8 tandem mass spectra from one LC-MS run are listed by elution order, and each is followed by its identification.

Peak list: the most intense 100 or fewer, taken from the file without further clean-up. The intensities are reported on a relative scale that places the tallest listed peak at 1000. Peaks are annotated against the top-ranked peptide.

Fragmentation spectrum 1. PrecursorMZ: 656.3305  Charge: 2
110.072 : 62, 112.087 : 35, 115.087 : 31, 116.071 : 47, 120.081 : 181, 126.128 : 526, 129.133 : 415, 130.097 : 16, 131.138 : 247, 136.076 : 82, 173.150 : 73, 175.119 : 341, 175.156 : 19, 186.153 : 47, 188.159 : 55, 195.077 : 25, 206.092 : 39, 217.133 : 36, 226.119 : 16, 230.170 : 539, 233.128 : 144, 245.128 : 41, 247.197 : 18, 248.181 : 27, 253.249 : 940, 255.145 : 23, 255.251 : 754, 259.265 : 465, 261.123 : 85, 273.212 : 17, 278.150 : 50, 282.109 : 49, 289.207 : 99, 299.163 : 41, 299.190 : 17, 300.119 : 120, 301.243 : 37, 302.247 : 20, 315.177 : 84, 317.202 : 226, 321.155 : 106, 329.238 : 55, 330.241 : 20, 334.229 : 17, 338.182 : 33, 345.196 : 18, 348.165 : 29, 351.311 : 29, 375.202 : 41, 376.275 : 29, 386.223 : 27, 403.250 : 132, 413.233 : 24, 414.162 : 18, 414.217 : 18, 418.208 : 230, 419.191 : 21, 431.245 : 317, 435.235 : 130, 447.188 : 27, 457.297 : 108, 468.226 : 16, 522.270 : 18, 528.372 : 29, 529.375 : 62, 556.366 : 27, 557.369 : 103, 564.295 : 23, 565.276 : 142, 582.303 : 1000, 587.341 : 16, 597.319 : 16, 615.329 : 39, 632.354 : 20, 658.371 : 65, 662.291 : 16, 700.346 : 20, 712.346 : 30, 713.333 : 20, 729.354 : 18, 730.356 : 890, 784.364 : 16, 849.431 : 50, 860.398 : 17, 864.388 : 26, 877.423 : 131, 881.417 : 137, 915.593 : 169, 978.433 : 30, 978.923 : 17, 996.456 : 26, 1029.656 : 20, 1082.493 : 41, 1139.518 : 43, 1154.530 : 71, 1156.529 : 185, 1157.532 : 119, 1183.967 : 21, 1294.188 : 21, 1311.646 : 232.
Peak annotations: imm(R-NH3) 112.09 | imm(F) 120.08 | tag reporter 126.13 | tag reporter 129.13 | tag reporter 131.14 | imm(Y) 136.08 | y1 175.12 | int(FP-CO) 217.13 | tag ion 230.17 | int(PY-CO) 233.13 | int(FP) 245.13 | int(PY) 261.12 | int(PSD-H2O) 282.11 | a1 289.21 | int(PSD) 300.12 | b1 317.20 | y2-NH3 321.16 | y2 338.18 | a2 403.25 | b2-H2O 413.23 | int(NPSD) 414.16 | b2-NH3 414.22 | y3-NH3 418.21 | b2 431.25 | y3 435.24 | int(PSDF) 447.19 | y4-H2O 564.30 | y4-NH3 565.28 | y4 582.30 | b4-H2O 597.32 | b4 615.33 | b5-H2O 712.35 | b5-NH3 713.33 | b5 730.36 | y6 784.36 | a6 849.43 | b6-NH3 860.40 | y7-NH3 864.39 | b6 877.42 | y7 881.42 | y8-NH3 978.43 | parent 1311.65
Best hit: [TMT6plex]-SNPSDFPYR
Assignment confidence: 99%
Lower-ranked matches: none
Mass error: +0.5 ppm
Matched intensity: 61%
Observed mass: 1310.646 Da

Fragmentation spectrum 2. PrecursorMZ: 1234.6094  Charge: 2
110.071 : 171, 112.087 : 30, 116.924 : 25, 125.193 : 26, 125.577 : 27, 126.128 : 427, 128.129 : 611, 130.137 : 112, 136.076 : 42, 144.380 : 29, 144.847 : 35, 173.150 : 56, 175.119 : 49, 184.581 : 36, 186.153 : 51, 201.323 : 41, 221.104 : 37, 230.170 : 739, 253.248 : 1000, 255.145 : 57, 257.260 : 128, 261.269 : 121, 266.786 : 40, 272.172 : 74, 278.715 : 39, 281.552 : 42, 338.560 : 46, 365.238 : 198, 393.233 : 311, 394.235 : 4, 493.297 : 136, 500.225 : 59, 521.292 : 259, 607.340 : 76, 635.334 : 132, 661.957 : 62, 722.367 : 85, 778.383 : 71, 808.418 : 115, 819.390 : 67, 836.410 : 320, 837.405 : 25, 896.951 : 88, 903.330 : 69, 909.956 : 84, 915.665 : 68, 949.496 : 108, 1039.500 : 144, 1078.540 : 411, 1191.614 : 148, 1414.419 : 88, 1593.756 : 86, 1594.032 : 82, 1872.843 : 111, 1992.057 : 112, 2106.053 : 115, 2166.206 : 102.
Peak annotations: imm(H) 110.07 | imm(R-NH3) 112.09 | tag reporter 126.13 | tag reporter 128.13 | tag reporter 130.14 | imm(Y) 136.08 | y1 175.12 | tag ion 230.17 | y2-NH3 255.15 | y2 272.17 | a1 365.24 | b1 393.23 | b1 isotope 394.24 | a2 493.30 | int(HTFN) 500.23 | b2 521.29 | a3 607.34 | b3 635.33 | b4 722.37 | y6 778.38 | a5 808.42 | b5-NH3 819.39 | b5 836.41 | b13 2+ 909.96 | b6 949.50 | y8 1039.50 | b7 1078.54 | b8 1191.61
Best hit: [TMT6plex]-YQNSNIEIHTFNQSQYPR
Assignment confidence: 99%
Lower-ranked matches: none
Mass error: -1.7 ppm
Matched intensity: 64%
Species: Pisum sativum
Observed mass: 2467.204 Da

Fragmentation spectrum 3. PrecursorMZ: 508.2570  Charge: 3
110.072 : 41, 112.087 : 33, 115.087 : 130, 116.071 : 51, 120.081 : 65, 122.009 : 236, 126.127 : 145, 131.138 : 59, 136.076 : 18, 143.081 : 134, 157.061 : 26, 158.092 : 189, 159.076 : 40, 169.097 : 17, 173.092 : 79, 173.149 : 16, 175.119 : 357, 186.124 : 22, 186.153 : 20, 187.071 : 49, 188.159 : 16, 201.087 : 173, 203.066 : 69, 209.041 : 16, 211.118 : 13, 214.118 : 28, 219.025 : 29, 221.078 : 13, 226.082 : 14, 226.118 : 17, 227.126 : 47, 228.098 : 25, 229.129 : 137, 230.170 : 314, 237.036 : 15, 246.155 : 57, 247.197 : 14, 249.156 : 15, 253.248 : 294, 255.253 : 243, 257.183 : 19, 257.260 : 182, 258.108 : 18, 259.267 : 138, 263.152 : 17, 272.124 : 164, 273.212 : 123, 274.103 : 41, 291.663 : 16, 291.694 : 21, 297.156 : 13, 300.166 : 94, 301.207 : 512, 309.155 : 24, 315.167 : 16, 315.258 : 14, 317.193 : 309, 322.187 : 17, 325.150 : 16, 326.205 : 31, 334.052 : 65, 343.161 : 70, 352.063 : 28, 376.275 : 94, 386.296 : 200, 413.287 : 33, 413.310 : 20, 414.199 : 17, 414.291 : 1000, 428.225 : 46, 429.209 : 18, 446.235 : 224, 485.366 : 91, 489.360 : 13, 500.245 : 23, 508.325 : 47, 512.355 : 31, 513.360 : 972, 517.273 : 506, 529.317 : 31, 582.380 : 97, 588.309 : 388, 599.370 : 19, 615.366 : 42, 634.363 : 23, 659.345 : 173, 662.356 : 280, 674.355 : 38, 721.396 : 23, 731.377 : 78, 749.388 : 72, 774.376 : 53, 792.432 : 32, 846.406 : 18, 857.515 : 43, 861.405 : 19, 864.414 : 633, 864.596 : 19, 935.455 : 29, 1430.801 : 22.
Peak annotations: imm(R-NH3) 112.09 | int(AA-CO) 115.09 | tag reporter 126.13 | tag reporter 131.14 | int(AA) 143.08 | y1-NH3 158.09 | int(DA-CO) 159.08 | int(AE-CO) 173.09 | y1 175.12 | int(DA) 187.07 | int(AE) 201.09 | int(SD) 203.07 | int(C[+45.9877]S-CO) 209.04 | int(AAA) 214.12 | int(C[+45.9877]S-H2O) 219.03 | y2-NH3 229.13 | tag ion 230.17 | int(C[+45.9877]S) 237.04 | y2 246.16 | int(DAA) 258.11 | int(AAE) 272.12 | a1 273.21 | int(SDA) 274.10 | y3-NH3 300.17 | b1 301.21 | y3 317.19 | int(C[+45.9877]SD-H2O) 334.05 | int(AAAE) 343.16 | int(C[+45.9877]SD) 352.06 | a2 386.30 | b2 414.29 | y4-H2O 428.23 | y4-NH3 429.21 | y4 446.24 | a3 485.37 | y5-NH3 500.25 | b3 513.36 | y5 517.27 | y6 588.31 | a4 634.36 | y7 659.35 | b4 662.36 | a5 721.40 | b5-H2O 731.38 | b5 749.39 | y8 774.38 | b6-H2O 846.41 | y9 861.41 | b6 864.41 | b7 935.46
Best hit: [+229.1629]-AIVC[+45.9877]SDAAAEAAR
Assignment confidence: 90%
Lower-ranked matches: none
Species: Pisum sativum
Observed mass: 1521.749 Da

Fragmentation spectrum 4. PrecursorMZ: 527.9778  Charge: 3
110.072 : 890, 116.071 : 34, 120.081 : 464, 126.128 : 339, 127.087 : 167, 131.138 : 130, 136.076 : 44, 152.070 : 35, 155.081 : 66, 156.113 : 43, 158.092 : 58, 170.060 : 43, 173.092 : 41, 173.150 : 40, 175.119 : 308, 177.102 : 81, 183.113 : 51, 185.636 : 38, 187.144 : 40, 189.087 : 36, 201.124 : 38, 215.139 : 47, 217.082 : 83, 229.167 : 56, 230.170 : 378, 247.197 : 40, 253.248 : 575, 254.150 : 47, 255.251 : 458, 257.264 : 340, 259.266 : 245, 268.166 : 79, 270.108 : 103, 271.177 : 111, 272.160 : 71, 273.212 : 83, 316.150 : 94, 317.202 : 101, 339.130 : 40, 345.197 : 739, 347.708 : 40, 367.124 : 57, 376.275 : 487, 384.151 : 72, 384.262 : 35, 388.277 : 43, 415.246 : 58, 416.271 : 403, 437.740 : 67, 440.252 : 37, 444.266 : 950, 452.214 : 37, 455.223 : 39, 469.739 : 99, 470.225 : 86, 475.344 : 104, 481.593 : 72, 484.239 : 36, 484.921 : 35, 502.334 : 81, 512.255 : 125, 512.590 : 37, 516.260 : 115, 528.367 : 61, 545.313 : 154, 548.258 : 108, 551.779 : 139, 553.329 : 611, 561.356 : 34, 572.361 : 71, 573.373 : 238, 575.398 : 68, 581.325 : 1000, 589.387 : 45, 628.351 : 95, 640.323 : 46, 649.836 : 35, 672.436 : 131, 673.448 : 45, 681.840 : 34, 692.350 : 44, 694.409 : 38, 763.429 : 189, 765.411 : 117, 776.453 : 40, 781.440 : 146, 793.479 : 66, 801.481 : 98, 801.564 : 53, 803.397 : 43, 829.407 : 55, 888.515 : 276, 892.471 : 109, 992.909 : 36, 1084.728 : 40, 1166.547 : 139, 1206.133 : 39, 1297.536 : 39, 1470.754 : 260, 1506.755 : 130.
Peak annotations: imm(H) 110.07 | tag reporter 126.13 | tag reporter 131.14 | int(AT-H2O) 155.08 | y1-NH3 158.09 | int(AT) 173.09 | y1 175.12 | int(LS-H2O) 183.11 | int(TI-CO) 187.14 | int(SE-CO) 189.09 | int(LS) 201.12 | int(TI) 215.14 | int(SE) 217.08 | tag ion 230.17 | int(VAT-H2O) 254.15 | y2-NH3 271.18 | int(VAT) 272.16 | int(SEV) 316.15 | a1 317.20 | b1 345.20 | b4 2+ 347.71 | y3-NH3 384.26 | a2 416.27 | b2 444.27 | y4 502.33 | a3 553.33 | y5 573.37 | b3 581.33 | y6 672.44 | b4 694.41 | b5-H2O 763.43 | b5 781.44 | y7 801.48 | y8 888.52 | b6-H2O 892.47
Best hit: [TMT6plex]-DVHLSEVATILR
Assignment confidence: 99%
Lower-ranked matches: none
Mass error: +1.7 ppm
Matched intensity: 55%
Species: Pisum sativum
Observed mass: 1580.912 Da

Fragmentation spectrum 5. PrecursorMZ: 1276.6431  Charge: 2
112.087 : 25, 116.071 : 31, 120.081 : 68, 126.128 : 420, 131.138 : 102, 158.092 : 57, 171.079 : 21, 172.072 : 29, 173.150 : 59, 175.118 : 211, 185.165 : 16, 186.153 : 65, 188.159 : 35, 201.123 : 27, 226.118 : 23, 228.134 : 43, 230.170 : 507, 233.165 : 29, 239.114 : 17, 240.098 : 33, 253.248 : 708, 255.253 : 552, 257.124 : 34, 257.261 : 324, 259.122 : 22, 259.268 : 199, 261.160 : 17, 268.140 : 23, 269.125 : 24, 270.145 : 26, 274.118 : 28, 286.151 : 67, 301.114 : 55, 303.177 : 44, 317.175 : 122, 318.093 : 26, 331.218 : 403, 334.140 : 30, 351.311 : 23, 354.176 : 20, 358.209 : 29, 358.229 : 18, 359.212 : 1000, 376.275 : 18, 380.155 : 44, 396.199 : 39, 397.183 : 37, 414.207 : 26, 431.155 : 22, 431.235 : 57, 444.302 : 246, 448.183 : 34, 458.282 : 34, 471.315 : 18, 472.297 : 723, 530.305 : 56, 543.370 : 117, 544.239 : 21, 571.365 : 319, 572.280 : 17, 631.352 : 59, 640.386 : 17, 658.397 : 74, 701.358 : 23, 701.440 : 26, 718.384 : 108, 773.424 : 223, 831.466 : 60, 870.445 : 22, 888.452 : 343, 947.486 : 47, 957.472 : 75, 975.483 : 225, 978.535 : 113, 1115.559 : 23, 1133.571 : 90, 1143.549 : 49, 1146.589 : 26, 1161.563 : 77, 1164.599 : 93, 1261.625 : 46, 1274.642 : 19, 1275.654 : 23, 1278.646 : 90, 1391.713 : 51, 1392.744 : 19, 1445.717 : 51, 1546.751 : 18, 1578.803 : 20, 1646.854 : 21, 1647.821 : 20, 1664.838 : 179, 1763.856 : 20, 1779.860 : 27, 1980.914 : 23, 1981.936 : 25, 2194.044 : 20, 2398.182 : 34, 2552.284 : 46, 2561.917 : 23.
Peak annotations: imm(R-NH3) 112.09 | imm(F) 120.08 | tag reporter 126.13 | tag reporter 131.14 | y1-NH3 158.09 | int(NG) 172.07 | y1 175.12 | int(IS) 201.12 | int(LN) 228.13 | tag ion 230.17 | int(FI-CO) 233.17 | int(QQ) 257.12 | int(FI) 261.16 | int(SW) 274.12 | y2-NH3 286.15 | int(NGE) 301.11 | y2 303.18 | int(SDD) 318.09 | a1 331.22 | int(GEF) 334.14 | b1 359.21 | y3-NH3 414.21 | y3 431.24 | a2 444.30 | int(NGEF) 448.18 | b2 472.30 | y4 530.31 | a3 543.37 | b3 571.37 | y5 631.35 | b4-H2O 640.39 | b4 658.40 | y6-NH3 701.36 | y6 718.38 | b5 773.42 | y7 831.47 | b6-H2O 870.45 | b6 888.45 | a7 947.49 | b7-H2O 957.47 | b7 975.48 | y8 978.54 | a8 1133.57 | b8-H2O 1143.55 | y10-H2O 1146.59 | b8 1161.56 | y10 1164.60 | y11-NH3 1261.63 | b9 1274.64 | b9 isotope 1275.65 | y11 1278.65 | b11 1445.72 | y14-NH3 1647.82 | y14 1664.84 | y15 1779.86 | parent 2552.28
Best hit: [TMT6plex]-ELVSDDSWLNGEFISTVQQR
Assignment confidence: 99%
Lower-ranked matches: none
Mass error: -1.6 ppm
Matched intensity: 70%
Species: Pisum sativum
Observed mass: 2551.272 Da

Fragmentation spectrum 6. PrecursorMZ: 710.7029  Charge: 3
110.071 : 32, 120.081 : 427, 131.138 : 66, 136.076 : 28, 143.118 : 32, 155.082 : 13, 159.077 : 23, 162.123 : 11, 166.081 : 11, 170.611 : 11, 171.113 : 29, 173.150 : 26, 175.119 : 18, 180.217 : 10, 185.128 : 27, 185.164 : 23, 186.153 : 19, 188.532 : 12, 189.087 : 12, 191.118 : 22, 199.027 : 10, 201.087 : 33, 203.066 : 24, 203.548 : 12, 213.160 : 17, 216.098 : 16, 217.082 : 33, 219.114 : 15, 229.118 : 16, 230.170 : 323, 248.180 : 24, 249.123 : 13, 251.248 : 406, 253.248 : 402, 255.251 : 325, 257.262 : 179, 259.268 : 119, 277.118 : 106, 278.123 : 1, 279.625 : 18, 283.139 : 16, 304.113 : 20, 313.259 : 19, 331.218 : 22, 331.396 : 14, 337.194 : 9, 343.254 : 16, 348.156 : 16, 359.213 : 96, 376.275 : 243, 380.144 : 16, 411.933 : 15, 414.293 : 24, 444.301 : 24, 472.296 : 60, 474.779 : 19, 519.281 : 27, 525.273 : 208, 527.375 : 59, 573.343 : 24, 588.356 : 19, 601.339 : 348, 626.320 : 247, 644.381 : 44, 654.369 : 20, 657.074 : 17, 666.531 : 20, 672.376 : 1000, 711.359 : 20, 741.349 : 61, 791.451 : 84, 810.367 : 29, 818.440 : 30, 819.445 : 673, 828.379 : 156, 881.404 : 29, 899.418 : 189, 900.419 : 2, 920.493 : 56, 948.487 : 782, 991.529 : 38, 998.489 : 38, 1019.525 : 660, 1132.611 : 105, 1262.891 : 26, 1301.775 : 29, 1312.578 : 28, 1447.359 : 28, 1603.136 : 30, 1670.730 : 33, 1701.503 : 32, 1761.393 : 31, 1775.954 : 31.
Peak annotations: imm(F) 120.08 | tag reporter 131.14 | int(VA-CO) 143.12 | int(AS) 159.08 | int(VA) 171.11 | int(AL) 185.13 | int(LV-CO) 185.16 | int(DT-CO) 189.09 | int(AF-CO) 191.12 | int(EA) 201.09 | int(SD) 203.07 | int(LV) 213.16 | int(DT) 217.08 | int(AF) 219.11 | tag ion 230.17 | int(FE-CO) 249.12 | int(FE) 277.12 | int(FE) isotope 278.12 | int(SDT) 304.11 | a1 331.22 | int(EAF) 348.16 | b1 359.21 | y1 376.28 | a2 444.30 | b2 472.30 | y2 525.27 | a3 573.34 | b3 601.34 | y3 626.32 | a4 644.38 | b4-H2O 654.37 | b4 672.38 | y4 741.35 | a5 791.45 | y5-H2O 810.37 | b5 819.45 | y5 828.38 | y6-H2O 881.40 | y6 899.42 | y6 isotope 900.42 | a6 920.49 | b6 948.49 | a7 991.53 | y7 998.49 | b7 1019.53 | b8 1132.61
Best hit: [+229.1629]-ELEAFEALVASDTC[+45.9877]K[+229.1629]
Assignment confidence: 90%
Lower-ranked matches: none
Species: Pisum sativum
Observed mass: 2129.087 Da

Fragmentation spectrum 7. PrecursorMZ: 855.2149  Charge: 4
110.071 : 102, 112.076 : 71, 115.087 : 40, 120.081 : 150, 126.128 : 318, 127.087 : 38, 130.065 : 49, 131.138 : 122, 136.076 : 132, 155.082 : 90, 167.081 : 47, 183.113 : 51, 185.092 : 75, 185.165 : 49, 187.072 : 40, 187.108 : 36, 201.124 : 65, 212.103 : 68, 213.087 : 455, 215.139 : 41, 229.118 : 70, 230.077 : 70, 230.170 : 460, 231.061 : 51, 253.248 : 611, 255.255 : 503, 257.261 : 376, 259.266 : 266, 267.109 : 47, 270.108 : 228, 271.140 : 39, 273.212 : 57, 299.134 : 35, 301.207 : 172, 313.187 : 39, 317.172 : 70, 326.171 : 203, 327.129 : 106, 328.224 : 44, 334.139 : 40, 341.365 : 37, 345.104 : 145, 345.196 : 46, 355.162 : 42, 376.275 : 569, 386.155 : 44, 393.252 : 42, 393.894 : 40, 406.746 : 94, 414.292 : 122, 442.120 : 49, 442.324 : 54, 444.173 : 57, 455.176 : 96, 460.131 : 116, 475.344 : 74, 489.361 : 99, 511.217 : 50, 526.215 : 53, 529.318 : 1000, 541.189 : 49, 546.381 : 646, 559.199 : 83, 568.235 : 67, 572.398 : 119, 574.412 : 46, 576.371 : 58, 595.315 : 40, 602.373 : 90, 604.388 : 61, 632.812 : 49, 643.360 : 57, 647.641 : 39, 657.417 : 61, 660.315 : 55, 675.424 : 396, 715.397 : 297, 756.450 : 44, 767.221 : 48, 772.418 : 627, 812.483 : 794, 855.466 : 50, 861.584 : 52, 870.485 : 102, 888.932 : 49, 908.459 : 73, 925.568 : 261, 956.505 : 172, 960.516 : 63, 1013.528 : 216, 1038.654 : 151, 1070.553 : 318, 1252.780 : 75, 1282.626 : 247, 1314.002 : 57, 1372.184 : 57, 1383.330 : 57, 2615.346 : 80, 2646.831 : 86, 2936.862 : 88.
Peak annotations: imm(H) 110.07 | tag reporter 126.13 | int(GP-CO) 127.09 | tag reporter 131.14 | int(GP) 155.08 | int(PS-H2O) 167.08 | int(VT-H2O) 183.11 | int(PS) 185.09 | int(EG) 187.07 | int(VT) 201.12 | int(GGP) 212.10 | int(PD) 213.09 | int(TL) 215.14 | int(LD) 229.12 | int(DGG) 230.08 | tag ion 230.17 | int(DD) 231.06 | int(HE) 267.11 | int(GPD) 270.11 | a1 273.21 | int(GPSG) 299.13 | b1 301.21 | int(PDL) 326.17 | int(GGPD) 327.13 | int(TLL) 328.22 | int(DDGG) 345.10 | y1 376.28 | y5 2+ 406.75 | b2 414.29 | y2 489.36 | int(PSGGPD) 511.22 | b3 529.32 | y3 546.38 | y8 2+ 576.37 | y4-H2O 657.42 | y4 675.42 | b4 715.40 | b5 772.42 | y5 812.48 | y6 925.57 | b7 956.51 | b8 1013.53 | y7 1038.65 | b9 1070.55 | y9 1252.78 | b11 1282.63
Best hit: [TMT6plex]-ALDWGPSGGPDLIVDDGGDVTLLIHEGLK[TMT6plex]
Assignment confidence: 99%
Lower-ranked matches: none
Mass error: +2.1 ppm
Matched intensity: 66%
Species: Pisum sativum
Observed mass: 3416.830 Da

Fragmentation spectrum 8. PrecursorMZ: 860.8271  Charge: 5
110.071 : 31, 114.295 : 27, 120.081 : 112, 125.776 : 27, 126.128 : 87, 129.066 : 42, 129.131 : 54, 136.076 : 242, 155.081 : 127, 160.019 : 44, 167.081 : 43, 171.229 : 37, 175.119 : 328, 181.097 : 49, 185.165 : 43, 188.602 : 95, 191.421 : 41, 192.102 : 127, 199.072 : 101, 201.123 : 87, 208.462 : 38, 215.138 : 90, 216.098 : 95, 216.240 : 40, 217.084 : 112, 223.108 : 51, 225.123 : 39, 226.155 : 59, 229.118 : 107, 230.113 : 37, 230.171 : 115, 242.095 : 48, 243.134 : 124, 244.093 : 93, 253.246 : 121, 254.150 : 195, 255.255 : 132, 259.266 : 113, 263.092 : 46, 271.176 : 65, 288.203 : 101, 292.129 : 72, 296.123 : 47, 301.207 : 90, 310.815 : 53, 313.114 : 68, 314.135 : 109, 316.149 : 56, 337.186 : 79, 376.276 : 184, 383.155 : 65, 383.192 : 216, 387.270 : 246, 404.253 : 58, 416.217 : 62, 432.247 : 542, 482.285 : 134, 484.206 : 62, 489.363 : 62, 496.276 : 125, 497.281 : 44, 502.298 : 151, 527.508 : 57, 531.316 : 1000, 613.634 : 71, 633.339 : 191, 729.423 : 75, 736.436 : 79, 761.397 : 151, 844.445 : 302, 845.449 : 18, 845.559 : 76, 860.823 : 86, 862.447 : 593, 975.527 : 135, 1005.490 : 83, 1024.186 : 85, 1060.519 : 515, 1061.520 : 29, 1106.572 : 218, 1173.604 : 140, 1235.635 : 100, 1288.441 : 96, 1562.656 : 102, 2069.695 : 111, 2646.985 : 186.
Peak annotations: tag reporter 126.13 | tag reporter 129.13 | imm(Y) 136.08 | int(PG) 155.08 | y1 175.12 | int(TD-H2O) 199.07 | int(IS) 201.12 | int(LT) 215.14 | int(NT) 216.10 | int(TD) 217.08 | int(EI-H2O) 225.12 | int(VE) 229.12 | int(TQ) 230.11 | tag ion 230.17 | int(EI) 243.13 | int(EN) 244.09 | int(PGV) 254.15 | y2-NH3 271.18 | y2 288.20 | int(YQ) 292.13 | int(PTD-H2O) 296.12 | b1 301.21 | int(PTD) 314.14 | int(VES) 316.15 | int(PGVE) 383.19 | y3 387.27 | a2 404.25 | int(TNIS) 416.22 | b2 432.25 | int(PGVEL) 496.28 | int(PGVEL) isotope 497.28 | y4 502.30 | b3 531.32 | y5 633.34 | b5 729.42 | y6 761.40 | b6 844.45 | b6 isotope 845.45 | parent 5+ 860.82 | y7 862.45 | y8 975.53 | b8 1060.52 | b8 isotope 1061.52 | y9 1106.57 | b9 1173.60
Best hit: [TMT6plex]-AMVPTDSEIENTNISPGVELVESSSSYQMLTQMDVLR
Assignment confidence: 90%
Lower-ranked matches: none
Mass error: +4.5 ppm
Matched intensity: 71%
Species: Pisum sativum
Observed mass: 4299.099 Da

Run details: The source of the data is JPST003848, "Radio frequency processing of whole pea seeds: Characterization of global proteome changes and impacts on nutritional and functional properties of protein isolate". The sample under study is from Lathyrus oleraceus subsp. oleraceus. Recorded for this sample: material: seed protein isolate. The peptides result from digestion with trypsin. Measurements were performed with Q Exactive as the instrument.